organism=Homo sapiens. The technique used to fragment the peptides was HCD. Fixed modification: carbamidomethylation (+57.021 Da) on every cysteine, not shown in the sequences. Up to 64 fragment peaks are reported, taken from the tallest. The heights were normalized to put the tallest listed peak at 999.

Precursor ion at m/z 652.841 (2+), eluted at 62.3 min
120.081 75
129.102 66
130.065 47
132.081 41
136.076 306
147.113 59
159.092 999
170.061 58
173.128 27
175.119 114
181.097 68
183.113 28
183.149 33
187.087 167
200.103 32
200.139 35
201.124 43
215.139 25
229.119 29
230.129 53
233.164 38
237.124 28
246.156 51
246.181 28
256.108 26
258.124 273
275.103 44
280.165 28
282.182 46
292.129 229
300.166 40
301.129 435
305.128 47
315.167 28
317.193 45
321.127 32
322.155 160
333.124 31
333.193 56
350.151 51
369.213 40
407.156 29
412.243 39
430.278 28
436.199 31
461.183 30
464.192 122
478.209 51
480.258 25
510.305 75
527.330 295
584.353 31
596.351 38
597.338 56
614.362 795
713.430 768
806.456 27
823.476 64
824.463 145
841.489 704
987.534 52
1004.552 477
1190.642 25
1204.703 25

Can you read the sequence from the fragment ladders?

The precursor at m/z 652.841, charge 2+, has a neutral mass of 1303.667 Da.

From a start of water plus a proton (19.018), the y ions read from the C-terminal end:
y1 175.119: +156.101 = R
y2 246.156: +71.037 = A
y3 317.193: +71.037 = A
y4 430.278: +113.085 = L/I
y5 527.330: +97.052 = P
y6 614.362: +87.032 = S
y7 713.430: +99.068 = V
y8 841.489: +128.059 = Q
y9 1004.552: +163.063 = Y
y10 1190.642: +186.090 = W
Final y -> MH+: 114.03 = a gap consistent with N, or G + G

b ladder from the N-terminus, baseline proton = 1.007:
b2 301.129: +300.122 = a gap that may be H + Y, or N + W (this step gives no order)
b3 464.192: +163.063 = Y

Sequence with mass gaps: [114.03]WYQVSPLAAR. L stands for leucine or isoleucine, which have the same mass.

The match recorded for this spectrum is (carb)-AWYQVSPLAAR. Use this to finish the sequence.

The gap of 114.03 is (carb)-A, calculated 114.043.
The whole peptide comes to 1303.667 Da, against 1303.667 measured.

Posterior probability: 99%
Peak identities:
ion	m/z
y1	175.12
y2	246.16
y3	317.19
y4	430.28
y5	527.33
y6	614.36
y7	713.43
y8	841.49
y9	1004.55
y10	1190.64
b2	301.13
b3	464.19
y3-NH3	300.17
y5-NH3	510.31
y6-H2O	596.35
y6-NH3	597.34
y8-H2O	823.48
y8-NH3	824.46
y8-H2O²⁺	412.24
y9-NH3	987.53
a3	436.20
int(PLA)	282.18
int(YQ)	292.13
int(QVS)	315.17
int(WY-CO)	322.16
int(WY)	350.15
int(SPLA)	369.21
int(WYQ)	478.21
imm. Y	136.08
imm. W	159.09